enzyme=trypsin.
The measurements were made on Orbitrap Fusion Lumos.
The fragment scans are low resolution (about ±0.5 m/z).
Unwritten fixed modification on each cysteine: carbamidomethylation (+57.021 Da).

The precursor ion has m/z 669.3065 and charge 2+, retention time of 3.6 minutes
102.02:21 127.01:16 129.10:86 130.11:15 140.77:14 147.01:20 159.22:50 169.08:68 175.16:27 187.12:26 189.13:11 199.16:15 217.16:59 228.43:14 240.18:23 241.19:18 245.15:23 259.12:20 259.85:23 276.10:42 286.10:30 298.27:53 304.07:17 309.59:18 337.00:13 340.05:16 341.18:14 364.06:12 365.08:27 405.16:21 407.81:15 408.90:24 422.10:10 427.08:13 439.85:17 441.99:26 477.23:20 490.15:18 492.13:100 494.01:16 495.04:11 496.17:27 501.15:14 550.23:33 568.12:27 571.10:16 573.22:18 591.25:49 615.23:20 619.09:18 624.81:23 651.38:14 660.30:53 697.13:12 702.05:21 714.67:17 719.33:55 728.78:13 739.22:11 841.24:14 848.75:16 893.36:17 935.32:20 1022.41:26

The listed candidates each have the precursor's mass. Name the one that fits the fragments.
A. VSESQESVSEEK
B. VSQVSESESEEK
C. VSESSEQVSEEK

The answer is C.

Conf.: 99%
Peak annotations: 147.01 y1, 276.10 y2, 405.16 y3, 492.13 y4, 591.25 y5, 719.33 y6, 935.32 y8, 1022.41 y9, 187.12 b2, 490.15 b5, 129.10 y1-H2O, 259.12 y2-NH3, 573.22 y5-H2O, 169.08 b2-H2O, 159.22 a2, 660.30 parent-H2O(2+)